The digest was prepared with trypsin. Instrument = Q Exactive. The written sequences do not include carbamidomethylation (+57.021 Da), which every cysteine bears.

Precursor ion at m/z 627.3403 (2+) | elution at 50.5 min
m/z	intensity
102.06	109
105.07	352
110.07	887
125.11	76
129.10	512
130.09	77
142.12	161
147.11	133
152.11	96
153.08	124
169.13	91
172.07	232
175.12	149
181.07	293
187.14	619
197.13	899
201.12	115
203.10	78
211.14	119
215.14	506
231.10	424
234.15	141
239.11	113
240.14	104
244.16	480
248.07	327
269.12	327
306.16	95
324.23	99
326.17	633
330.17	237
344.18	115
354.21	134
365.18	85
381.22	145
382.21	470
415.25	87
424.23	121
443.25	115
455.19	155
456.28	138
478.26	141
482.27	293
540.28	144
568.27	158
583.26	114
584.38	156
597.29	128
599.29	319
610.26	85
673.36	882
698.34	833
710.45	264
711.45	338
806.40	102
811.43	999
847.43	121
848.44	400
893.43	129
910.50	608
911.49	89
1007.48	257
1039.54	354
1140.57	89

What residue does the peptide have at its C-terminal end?
Residue: lysine (K).

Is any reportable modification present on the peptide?
Modifications to report: none.

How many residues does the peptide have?
The peptide is 11 residues long.

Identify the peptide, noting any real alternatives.
LTEVLTDTHPK - 99%

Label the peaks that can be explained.
811.43 (y7), 197.13 (b2-18), 110.07 (H immonium), 698.34 (y6), 326.17 (b3-18), 187.14 (a2), 910.50 (y8), 129.10 (y1-18), 215.14 (b2), 244.16 (y2), 231.10 (int. TE), 1039.54 (y9), 482.27 (y4), 330.17 (int. TEV), 455.19 (int. TDTH), 381.22 (y3), 147.11 (y1), 597.29 (y5), 344.18 (b3), 443.25 (b4), 239.11 (int. TH), 102.06 (E immonium), 1140.57 (y10), 415.25 (a4), 203.10 (int. TE-28), 130.09 (y1-17)

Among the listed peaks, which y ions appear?
y1, y2, y3, y4, y5, y6, y7, y8, y9 and y10.

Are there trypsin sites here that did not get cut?
No.

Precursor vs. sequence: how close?
Taking 627.3404 as the calculated m/z, the error equals -0.2 ppm.